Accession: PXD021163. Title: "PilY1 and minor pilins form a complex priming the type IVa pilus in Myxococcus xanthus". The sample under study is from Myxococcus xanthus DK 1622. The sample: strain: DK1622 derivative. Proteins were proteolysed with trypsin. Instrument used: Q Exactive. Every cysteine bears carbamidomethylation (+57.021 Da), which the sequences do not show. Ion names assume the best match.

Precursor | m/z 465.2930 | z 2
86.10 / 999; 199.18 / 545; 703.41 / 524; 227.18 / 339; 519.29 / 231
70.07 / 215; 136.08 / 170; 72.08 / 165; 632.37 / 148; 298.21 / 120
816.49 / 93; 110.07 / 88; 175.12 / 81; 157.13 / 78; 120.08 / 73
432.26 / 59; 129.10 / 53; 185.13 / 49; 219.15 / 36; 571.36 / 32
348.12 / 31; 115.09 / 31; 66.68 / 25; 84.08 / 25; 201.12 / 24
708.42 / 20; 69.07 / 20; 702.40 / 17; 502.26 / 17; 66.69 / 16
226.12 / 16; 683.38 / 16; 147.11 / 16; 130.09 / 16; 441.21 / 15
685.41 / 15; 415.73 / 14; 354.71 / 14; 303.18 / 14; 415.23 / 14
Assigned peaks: y1 at 175.12, y4 at 432.26, y5 at 519.29, y6 at 632.37, y7 at 703.41, y8 at 816.49, b2 at 227.18, b3 at 298.21, y4-NH3 at 415.23, y5-NH3 at 502.26, a2 at 199.18, internal LA-CO at 157.13, internal LA at 185.13, internal IS at 201.12, Imm-L/I at 86.10
Rank 1: ILAISGSLR
Estimated confidence: secure
Chemical formula: C41H76N12O12 | Calculated monoisotopic mass: 928.5706 Da | Mass error: +0.9 ppm | Share of listed intensity explained: 74% | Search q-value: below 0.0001 | Source protein: NADPH-dependent FMN reductase (MXAN_6498, Q1CYA2) | Location: 6-14 | Species: Myxococcus xanthus | Residues the ladder does not order: G6-L8